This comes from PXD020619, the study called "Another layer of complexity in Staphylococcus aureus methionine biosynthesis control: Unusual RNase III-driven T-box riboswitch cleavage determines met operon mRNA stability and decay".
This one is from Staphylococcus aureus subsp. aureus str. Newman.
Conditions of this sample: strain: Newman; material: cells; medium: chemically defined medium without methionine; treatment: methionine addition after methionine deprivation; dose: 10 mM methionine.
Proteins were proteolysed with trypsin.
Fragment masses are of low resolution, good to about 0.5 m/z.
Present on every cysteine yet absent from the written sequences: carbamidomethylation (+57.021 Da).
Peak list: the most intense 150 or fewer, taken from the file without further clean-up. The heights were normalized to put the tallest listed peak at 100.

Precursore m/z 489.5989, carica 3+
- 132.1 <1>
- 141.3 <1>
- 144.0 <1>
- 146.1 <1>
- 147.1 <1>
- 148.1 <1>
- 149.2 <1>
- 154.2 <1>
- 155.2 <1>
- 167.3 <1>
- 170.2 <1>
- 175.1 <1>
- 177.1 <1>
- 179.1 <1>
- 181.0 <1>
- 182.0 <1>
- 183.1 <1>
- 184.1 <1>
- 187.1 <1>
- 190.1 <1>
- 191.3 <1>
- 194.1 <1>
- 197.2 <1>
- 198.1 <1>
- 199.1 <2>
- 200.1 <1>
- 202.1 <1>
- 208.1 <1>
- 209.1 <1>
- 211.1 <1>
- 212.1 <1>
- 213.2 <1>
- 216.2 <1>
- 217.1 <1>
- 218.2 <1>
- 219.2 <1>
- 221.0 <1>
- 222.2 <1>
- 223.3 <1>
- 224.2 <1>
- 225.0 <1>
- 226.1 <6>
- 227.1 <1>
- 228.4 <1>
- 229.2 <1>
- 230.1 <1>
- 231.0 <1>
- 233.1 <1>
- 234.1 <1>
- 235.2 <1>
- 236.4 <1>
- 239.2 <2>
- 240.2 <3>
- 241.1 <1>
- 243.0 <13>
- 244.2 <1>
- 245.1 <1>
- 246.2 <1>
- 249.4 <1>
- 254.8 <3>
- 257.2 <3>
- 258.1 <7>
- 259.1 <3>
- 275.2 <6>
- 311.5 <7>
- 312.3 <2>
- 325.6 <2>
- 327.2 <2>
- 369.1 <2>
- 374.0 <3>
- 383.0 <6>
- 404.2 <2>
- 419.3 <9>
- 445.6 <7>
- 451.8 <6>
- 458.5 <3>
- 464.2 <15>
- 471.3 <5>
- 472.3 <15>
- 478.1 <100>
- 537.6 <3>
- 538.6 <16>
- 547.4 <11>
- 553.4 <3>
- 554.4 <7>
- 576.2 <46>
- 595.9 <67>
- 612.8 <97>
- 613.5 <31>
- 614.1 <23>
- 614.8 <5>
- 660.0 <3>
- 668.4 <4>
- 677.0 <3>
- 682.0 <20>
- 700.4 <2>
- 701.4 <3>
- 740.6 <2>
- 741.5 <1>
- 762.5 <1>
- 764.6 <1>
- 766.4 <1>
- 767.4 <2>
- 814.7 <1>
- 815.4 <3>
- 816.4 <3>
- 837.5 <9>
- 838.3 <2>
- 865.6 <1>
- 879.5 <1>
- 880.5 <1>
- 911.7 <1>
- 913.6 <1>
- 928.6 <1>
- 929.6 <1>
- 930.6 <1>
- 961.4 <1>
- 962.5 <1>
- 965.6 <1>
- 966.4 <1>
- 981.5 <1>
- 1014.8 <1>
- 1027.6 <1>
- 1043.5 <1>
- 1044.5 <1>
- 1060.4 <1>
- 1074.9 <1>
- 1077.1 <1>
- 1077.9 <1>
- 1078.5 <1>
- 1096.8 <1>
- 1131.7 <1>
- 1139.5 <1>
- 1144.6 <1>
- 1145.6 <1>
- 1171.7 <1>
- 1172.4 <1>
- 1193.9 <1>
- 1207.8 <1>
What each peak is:
ion	m/z
b2-NH3	226.1
b2	243.0
b3	374.0
y7^2	419.3
y11^3	451.8
y9-H2O^2	538.6
y9^2	547.4
y4	554.4
y10^2	612.8
y11^2	677.0
y7	837.5
y7 iso1	838.3
Sequence: NQMQKPSVFFLK
Reliability: very high
Mods: none; Formula: C68H107N17O17S; Monoisotopic mass: 1465.7752 Da; Precursor mass error: -0.2 ppm; Matched intensity: 29%; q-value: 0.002; Species: Staphylococcus aureus; Measured neutral mass: 1465.775 Da; Order not fixed by the main ion series: Q4-K5, P6-V8, F9-K12